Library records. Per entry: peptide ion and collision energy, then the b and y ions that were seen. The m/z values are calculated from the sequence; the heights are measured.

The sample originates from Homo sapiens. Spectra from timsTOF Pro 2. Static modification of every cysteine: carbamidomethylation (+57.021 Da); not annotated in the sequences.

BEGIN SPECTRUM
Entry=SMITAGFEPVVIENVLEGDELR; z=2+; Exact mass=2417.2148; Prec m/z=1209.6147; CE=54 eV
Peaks
peak 433.212 668 <b4>
peak 504.249 729 <b5>
peak 561.270 563 <b6>
peak 589.294 819 <y5>
peak 708.339 406 <b7>
peak 718.337 999 <y6>
peak 837.381 330 <b8>
peak 1033.502 586 <b10>
peak 1286.659 646 <y11>
peak 1385.727 360 <y12>
END SPECTRUM

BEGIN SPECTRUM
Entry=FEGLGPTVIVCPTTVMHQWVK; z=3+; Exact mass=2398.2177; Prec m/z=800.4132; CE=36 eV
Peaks
peak 277.118 585 <b2>
peak 334.140 338 <b3>
peak 447.224 238 <b4>
peak 565.295 685 <y9++>
peak 613.821 414 <y10++>
peak 697.378 514 <y5>
peak 702.346 452 <b7>
peak 743.371 561 <y12++>
peak 799.913 785 <y13++>
peak 801.414 709 <b8>
peak 828.419 485 <y6>
peak 849.447 380 <y14++>
peak 914.498 185 <b9>
peak 948.497 528 <y16++>
peak 977.008 999 <y17++>
peak 1013.567 761 <b10>
peak 1062.061 818 <y19++>
peak 1126.582 619 <y20++>
peak 1173.597 385 <b11>
peak 1226.635 90 <y10>
peak 1598.818 271 <y13>
END SPECTRUM

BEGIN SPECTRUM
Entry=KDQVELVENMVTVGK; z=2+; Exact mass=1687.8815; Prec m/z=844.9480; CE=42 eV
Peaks
peak 303.203 999 <y3>
peak 404.250 696 <y4>
peak 471.256 720 <b4>
peak 503.319 761 <y5>
peak 600.299 901 <b5>
peak 634.359 868 <y6>
peak 713.383 917 <b6>
peak 748.402 737 <y7>
peak 812.451 909 <b7>
peak 877.445 401 <y8>
peak 941.494 639 <b8>
peak 976.513 786 <y9>
peak 1055.537 475 <b9>
peak 1089.597 229 <y10>
peak 1186.577 262 <b10>
peak 1218.640 663 <y11>
peak 1285.646 631 <b11>
peak 1317.708 82 <y12>
peak 1386.693 622 <b12>
peak 1560.794 319 <y14>
END SPECTRUM

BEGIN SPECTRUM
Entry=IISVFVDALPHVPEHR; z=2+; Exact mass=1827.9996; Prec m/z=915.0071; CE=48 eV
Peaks
peak 314.207 396 <b3>
peak 538.273 603 <y4>
peak 560.344 207 <b5>
peak 637.342 528 <y5>
peak 659.413 368 <b6>
peak 774.401 551 <y6>
peak 774.440 488 <b7>
peak 845.477 442 <b8>
peak 871.453 999 <y7>
peak 984.537 350 <y8>
peak 1055.574 379 <y9>
peak 1170.601 494 <y10>
peak 1269.670 126 <y11>
peak 1291.741 235 <b12>
END SPECTRUM

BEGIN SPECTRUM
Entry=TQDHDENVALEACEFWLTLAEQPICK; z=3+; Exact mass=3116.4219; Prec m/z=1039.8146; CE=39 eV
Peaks
peak 517.280 629 <y4>
peak 586.821 292 <y10++>
peak 626.776 204 <b11++>
peak 645.339 182 <y5>
peak 774.381 999 <y6>
peak 840.312 287 <b7>
peak 845.419 767 <y7>
peak 880.365 403 <b15++>
peak 939.380 486 <b8>
peak 958.503 243 <y8>
peak 973.405 696 <b16++>
peak 1029.947 508 <b17++>
peak 1059.550 337 <y9>
peak 1137.013 386 <b19++>
peak 1172.531 281 <b20++>
peak 1172.634 309 <y10>
peak 1237.052 508 <b21++>
peak 1301.082 502 <b22++>
peak 1358.714 199 <y11>
peak 1406.150 811 <b24++>
peak 1505.782 287 <y12>
END SPECTRUM

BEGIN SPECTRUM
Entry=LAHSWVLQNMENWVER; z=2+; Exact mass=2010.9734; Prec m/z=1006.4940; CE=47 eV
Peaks
peak 322.187 502 <b3>
peak 409.219 999 <b4>
peak 589.309 441 <y4>
peak 595.299 177 <b5>
peak 694.367 172 <b6>
peak 703.352 522 <y5>
peak 807.451 796 <b7>
peak 935.510 614 <b8>
peak 963.435 330 <y7>
peak 1205.537 451 <y9>
peak 1318.621 188 <y10>
END SPECTRUM

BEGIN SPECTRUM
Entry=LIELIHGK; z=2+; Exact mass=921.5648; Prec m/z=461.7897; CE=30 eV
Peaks
peak 341.193 739 <y3>
peak 356.218 999 <b3>
peak 469.302 656 <b4>
peak 567.361 625 <y5>
peak 696.404 793 <y6>
peak 809.488 823 <y7>
END SPECTRUM

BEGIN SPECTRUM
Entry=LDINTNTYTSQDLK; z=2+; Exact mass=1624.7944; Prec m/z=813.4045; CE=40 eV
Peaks
peak 342.202 999 <b3>
peak 375.224 165 <y3>
peak 456.245 460 <b4>
peak 503.282 389 <y4>
peak 557.293 299 <b5>
peak 590.314 240 <y5>
peak 671.336 582 <b6>
peak 691.362 653 <y6>
peak 772.384 330 <b7>
peak 854.425 322 <y7>
peak 955.473 232 <y8>
peak 1069.516 319 <y9>
peak 1170.564 138 <y10>
peak 1284.607 228 <y11>
peak 1397.691 228 <y12>
peak 1512.718 212 <y13>
END SPECTRUM

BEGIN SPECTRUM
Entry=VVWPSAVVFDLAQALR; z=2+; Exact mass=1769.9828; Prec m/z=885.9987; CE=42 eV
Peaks
peak 385.223 572 <b3>
peak 487.299 825 <y4>
peak 739.414 999 <b7>
peak 786.447 340 <y7>
peak 1032.584 739 <y9>
peak 1131.652 572 <y10>
peak 1289.721 463 <y12>
peak 1386.774 376 <y13>
END SPECTRUM

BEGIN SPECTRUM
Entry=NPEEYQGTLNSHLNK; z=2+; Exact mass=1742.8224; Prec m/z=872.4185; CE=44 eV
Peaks
peak 261.156 292 <y2>
peak 341.146 680 <b3>
peak 374.240 856 <y3>
peak 470.188 999 <b4>
peak 511.299 308 <y4>
peak 598.331 133 <y5>
peak 633.251 377 <b5>
peak 712.374 399 <y6>
peak 761.310 744 <b6>
peak 818.332 510 <b7>
peak 825.458 345 <y7>
peak 919.379 452 <b8>
peak 983.527 484 <y9>
peak 1032.463 829 <b9>
peak 1111.585 500 <y10>
peak 1274.649 638 <y11>
peak 1370.597 452 <b12>
peak 1403.691 590 <y12>
END SPECTRUM

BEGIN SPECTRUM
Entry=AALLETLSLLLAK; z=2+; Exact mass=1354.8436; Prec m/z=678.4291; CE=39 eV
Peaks
peak 256.166 659 <b3>
peak 331.234 299 <y3>
peak 369.250 187 <b4>
peak 444.318 424 <y4>
peak 498.292 198 <b5>
peak 557.402 271 <y5>
peak 599.340 174 <b6>
peak 644.434 241 <y6>
peak 757.518 239 <y7>
peak 858.566 999 <y8>
peak 987.608 698 <y9>
peak 1100.693 241 <y10>
peak 1213.777 134 <y11>
END SPECTRUM

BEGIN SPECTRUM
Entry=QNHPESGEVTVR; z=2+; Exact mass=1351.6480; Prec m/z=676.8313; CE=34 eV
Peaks
peak 375.235 540 <y3>
peak 380.168 967 <b3>
peak 474.303 758 <y4>
peak 693.295 999 <b6>
peak 747.400 572 <y7>
peak 750.317 524 <b7>
peak 876.442 781 <y8>
peak 973.495 798 <y9>
END SPECTRUM

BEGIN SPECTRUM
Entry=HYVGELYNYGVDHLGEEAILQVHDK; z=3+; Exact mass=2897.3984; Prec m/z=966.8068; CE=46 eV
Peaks
peak 301.130 315 <b2>
peak 399.199 567 <y3>
peak 400.198 199 <b3>
peak 498.267 380 <y4>
peak 586.262 642 <b5>
peak 699.346 800 <b6>
peak 739.410 345 <y6>
peak 744.894 584 <y13++>
peak 774.349 555 <b13++>
peak 802.407 999 <y14++>
peak 852.494 391 <y7>
peak 880.452 759 <y16++>
peak 923.531 467 <y8>
peak 976.452 356 <b8>
peak 1019.005 567 <y18++>
peak 1023.963 333 <b18++>
peak 1052.573 830 <y9>
peak 1201.077 508 <b21++>
peak 1238.638 573 <y11>
peak 1250.111 508 <y22++>
peak 1299.645 590 <y23++>
peak 1603.807 275 <y14>
END SPECTRUM